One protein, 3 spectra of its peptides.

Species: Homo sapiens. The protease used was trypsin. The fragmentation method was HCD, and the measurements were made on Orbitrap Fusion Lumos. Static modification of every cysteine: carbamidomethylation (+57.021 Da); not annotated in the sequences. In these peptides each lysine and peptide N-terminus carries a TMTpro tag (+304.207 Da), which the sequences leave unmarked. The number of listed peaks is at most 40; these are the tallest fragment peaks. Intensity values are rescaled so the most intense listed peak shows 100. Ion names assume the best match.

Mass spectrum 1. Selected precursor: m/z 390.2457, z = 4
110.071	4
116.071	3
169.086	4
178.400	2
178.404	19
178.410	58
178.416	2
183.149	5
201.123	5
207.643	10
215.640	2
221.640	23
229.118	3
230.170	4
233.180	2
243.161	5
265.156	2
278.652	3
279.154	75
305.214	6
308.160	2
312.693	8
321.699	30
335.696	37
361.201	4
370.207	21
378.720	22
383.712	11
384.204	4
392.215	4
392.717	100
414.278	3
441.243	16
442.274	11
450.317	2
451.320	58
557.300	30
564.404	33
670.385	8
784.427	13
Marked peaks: y1 at 451.320, y2 at 564.404, b1 at 442.274, b1++ at 221.640, b2 at 557.300, b2++ at 279.154, b3 at 670.385, b3++ at 335.696, b4 at 784.427, b4++ at 392.717, b5++ at 441.243, b4-H2O++ at 383.712, b4-NH3++ at 384.204, a1 at 414.278, internal DL-CO at 201.123, internal DL at 229.118, imm. H at 110.071, whole tag at 305.214
Match: HDLNPLIK
Confidence: 99%
Runners-up: none in contention

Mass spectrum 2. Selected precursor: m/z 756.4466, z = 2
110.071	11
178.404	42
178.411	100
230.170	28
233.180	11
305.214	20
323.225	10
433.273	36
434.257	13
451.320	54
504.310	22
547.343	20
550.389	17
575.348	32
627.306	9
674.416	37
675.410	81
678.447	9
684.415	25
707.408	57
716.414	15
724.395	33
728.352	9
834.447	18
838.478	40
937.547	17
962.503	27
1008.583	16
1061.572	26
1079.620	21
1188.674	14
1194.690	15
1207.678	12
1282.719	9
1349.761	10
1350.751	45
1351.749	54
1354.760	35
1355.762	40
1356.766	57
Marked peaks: y1 at 451.320, y2 at 550.389, y3 at 678.447, y4 at 838.478, y5 at 937.547, y6 at 1008.583, y7 at 1079.620, b1 at 433.273, b2 at 504.310, b3 at 575.348, b4 at 674.416, b5 at 834.447, b6 at 962.503, b7 at 1061.572, whole tag at 305.214
Match: QAAVCQVK
Confidence: 99%
Runners-up: none in contention

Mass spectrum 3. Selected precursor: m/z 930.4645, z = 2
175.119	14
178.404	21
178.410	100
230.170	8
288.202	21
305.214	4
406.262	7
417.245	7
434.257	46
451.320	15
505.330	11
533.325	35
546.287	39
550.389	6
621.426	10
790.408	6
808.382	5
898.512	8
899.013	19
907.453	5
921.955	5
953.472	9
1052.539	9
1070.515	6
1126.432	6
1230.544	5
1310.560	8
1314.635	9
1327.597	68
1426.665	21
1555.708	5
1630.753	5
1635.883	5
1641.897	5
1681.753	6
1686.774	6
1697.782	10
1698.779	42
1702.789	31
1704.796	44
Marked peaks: y1 at 175.119, y2 at 288.202, y3 at 417.245, y4 at 546.287, y6 at 808.382, y7 at 907.453, y8 at 1070.515, y9 at 1230.544, y10 at 1327.597, y11 at 1426.665, b1 at 434.257, b2 at 533.325, b4 at 790.408, b5 at 953.472, b6 at 1052.539, b8 at 1314.635, y10-NH3 at 1310.560, a1 at 406.262, a2 at 505.330, parent-NH3++ at 921.955, whole tag at 305.214
Match: EVPCYVFDEELR
Confidence: 99%
Runners-up: none in contention

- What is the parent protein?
  Cation-independent mannose-6-phosphate receptor (IGF2R, P11717).